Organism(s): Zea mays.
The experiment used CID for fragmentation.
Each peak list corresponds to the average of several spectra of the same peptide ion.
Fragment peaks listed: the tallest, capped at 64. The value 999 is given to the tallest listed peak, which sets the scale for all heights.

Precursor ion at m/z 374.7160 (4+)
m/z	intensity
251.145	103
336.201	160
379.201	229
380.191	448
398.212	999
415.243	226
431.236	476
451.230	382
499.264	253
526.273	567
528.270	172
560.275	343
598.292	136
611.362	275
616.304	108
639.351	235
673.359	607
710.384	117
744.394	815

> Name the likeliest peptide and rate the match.
LFHLQIALEHFK (prob. 0.99)

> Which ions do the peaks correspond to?
431.24 y_3
560.28 y_4
673.36 y_5
744.39 y_6
398.21 b_3
639.35 b_5
611.36 a_5
251.15 int HL
379.20 int HLQ
380.19 int LEH
451.23 int ALEH
526.27 int FHLQ

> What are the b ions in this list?
b3 and b5.

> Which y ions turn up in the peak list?
y3, y4, y5 and y6.

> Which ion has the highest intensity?
Peak at m/z 398.212, assigned b_3: the first 3 residues (LFH), charge 1+.

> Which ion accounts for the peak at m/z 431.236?
m/z 431.236 represents y_3, namely the last 3 residues (HFK), charge 1+.